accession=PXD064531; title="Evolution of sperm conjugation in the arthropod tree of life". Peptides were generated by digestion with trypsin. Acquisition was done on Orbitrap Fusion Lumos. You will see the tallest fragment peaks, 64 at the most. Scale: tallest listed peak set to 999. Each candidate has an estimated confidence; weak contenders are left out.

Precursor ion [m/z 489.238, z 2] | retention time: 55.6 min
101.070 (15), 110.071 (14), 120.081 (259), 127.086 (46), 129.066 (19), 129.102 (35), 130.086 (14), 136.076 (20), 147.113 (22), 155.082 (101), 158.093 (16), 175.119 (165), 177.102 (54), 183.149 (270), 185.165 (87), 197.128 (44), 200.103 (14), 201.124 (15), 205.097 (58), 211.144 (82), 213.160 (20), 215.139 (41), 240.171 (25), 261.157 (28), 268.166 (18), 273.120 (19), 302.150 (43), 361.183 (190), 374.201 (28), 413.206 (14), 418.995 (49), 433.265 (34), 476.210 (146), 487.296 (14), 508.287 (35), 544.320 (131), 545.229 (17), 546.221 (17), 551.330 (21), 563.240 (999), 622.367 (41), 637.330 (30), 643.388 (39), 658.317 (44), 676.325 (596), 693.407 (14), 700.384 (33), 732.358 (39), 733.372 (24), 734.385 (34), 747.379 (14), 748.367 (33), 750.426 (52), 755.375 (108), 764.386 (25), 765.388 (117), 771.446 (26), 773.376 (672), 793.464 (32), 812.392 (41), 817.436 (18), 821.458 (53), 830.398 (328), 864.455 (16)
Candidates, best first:
1. FGPLSDADR	99%
Elemental formula: C42H64N12O15
Matched intensity: 76%
Bond coverage: 7 of 8
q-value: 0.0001
Marked peaks:
101.070 15 unknown
110.071 14 unknown
120.081 259 immonium F
127.086 46 internal GP-CO
129.066 19 unknown
129.102 35 unknown
130.086 14 unknown
136.076 20 unknown
147.113 22 unknown
155.082 101 internal GP
158.093 16 y1-NH3
175.119 165 y1
177.102 54 a2
183.149 270 internal PL-CO
185.165 87 unknown
197.128 44 unknown
200.103 14 unknown
201.124 15 internal LS
205.097 58 b2
211.144 82 internal PL
213.160 20 unknown
215.139 41 unknown
240.171 25 unknown
261.157 28 unknown
268.166 18 internal GPL
273.120 19 y2-NH3
302.150 43 b3
361.183 190 y3
374.201 28 unknown
413.206 14 internal PLSD
418.995 49 unknown
433.265 34 unknown
476.210 146 y4
487.296 14 unknown
508.287 35 unknown
544.320 131 unknown
545.229 17 y5-H2O
546.221 17 y5-NH3
551.330 21 unknown
563.240 999 y5
622.367 41 unknown
637.330 30 unknown
643.388 39 unknown
658.317 44 y6-H2O
676.325 596 y6
693.407 14 unknown
700.384 33 unknown
732.358 39 unknown
733.372 24 unknown
734.385 34 unknown
747.379 14 unknown
748.367 33 unknown
750.426 52 unknown
755.375 108 y7-H2O
764.386 25 unknown
765.388 117 unknown
771.446 26 unknown
773.376 672 y7
793.464 32 unknown
812.392 41 y8-H2O
817.436 18 unknown
821.458 53 unknown
830.398 328 y8
864.455 16 unknown
Likely also present: TRPPVAAGAVGLAQR [z=3] - 487.296 [y4], 544.320 [y5], 551.330 [b5], 622.367 [b6], 643.388 [y6], 693.407 [b7], 750.426 [b8], 771.446 [y8], 821.458 [b9]